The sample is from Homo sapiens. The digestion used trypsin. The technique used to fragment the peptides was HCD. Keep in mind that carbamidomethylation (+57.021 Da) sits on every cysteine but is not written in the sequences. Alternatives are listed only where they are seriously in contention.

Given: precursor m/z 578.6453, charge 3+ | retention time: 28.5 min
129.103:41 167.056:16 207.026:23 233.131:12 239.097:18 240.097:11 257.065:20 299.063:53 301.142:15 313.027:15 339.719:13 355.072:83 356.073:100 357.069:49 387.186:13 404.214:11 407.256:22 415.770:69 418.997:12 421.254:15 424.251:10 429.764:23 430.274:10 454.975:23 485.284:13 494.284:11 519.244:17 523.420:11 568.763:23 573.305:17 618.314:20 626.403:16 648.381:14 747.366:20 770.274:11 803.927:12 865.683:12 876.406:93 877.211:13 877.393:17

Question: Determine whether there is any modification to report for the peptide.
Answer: None.

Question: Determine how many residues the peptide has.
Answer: It has 14 residues.

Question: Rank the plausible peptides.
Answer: KKKVNPYEEVDQEK (firm)

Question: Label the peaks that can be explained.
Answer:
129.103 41 b2^2
167.056 16 unassigned
207.026 23 unassigned
233.131 12 unassigned
239.097 18 unassigned
240.097 11 unassigned
257.065 20 unassigned
299.063 53 unassigned
301.142 15 y5-17^2
313.027 15 unassigned
339.719 13 b6-17^2
355.072 83 unassigned
356.073 100 unassigned
357.069 49 unassigned
387.186 13 y3-17
404.214 11 y3
407.256 22 unassigned
415.770 69 unassigned
418.997 12 unassigned
421.254 15 b7-17^2
424.251 10 unassigned
429.764 23 b7^2
430.274 10 unassigned
454.975 23 unassigned
485.284 13 b8-18^2
494.284 11 b8^2
519.244 17 y4
523.420 11 unassigned
568.763 23 y9^2
573.305 17 unassigned
618.314 20 y5
626.403 16 unassigned
648.381 14 unassigned
747.366 20 y6
770.274 11 unassigned
803.927 12 unassigned
865.683 12 unassigned
876.406 93 y7
877.211 13 unassigned
877.393 17 unassigned

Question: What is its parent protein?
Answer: Mitochondrial genome maintenance exonuclease 1 (MGME1, Q9BQP7), residues 38 to 51.

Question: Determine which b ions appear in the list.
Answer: b2, b7 and b8.

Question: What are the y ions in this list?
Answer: y3, y4, y5, y6, y7 and y9.

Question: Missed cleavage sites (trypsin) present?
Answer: Count: 3. Location: after K1, K2 and K3.